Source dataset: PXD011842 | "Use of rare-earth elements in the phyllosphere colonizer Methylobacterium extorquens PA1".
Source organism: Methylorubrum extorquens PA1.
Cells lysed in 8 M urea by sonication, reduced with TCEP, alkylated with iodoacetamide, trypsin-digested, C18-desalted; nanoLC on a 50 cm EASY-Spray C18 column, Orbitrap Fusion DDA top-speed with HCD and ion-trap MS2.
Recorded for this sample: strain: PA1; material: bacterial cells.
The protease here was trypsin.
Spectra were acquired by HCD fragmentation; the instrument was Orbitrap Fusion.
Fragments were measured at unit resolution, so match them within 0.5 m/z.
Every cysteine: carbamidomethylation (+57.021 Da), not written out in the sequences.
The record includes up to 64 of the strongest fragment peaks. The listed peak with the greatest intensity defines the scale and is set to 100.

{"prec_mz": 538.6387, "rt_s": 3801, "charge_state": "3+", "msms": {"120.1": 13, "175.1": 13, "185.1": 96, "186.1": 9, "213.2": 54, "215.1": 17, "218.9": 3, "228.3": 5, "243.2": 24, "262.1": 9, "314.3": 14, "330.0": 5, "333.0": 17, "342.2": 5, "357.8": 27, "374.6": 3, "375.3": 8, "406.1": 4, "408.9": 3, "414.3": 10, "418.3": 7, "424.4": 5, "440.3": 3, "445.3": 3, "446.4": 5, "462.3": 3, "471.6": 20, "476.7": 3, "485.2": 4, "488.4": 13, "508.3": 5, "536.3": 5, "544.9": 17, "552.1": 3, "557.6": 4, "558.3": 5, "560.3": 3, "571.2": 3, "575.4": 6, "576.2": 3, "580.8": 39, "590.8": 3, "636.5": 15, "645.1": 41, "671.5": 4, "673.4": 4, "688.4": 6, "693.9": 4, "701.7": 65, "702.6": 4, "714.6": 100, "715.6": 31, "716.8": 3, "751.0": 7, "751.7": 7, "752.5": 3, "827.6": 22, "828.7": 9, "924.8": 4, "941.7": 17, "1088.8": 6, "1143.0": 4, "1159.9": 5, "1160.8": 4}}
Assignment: LVIEAFNLPENAKR [99%]
PTMs: none; Formula: C73H120N20O21; Precursor error: +0.4 ppm; Matched intensity: 66%; Cleavages seen: 10 of 13; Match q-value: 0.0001; Protein: CoA ester lyase (BK022_19255, A0A1S1P2F1)
Annotated peaks:
120.1: F immonium
175.1: y1
185.1: a2
213.2: b2
357.8: y6++ or y9-H2O+++
414.3: y7++
471.6: y8++
488.4: y4
544.9: y9++
645.1: y11++
673.4: b6
701.7: y12++
714.6: y6
715.6: y6 isotope
751.0: y13++
827.6: y7
828.7: y7 isotope
941.7: y8
1088.8: y9
1159.9: y10
1160.8: y10 isotope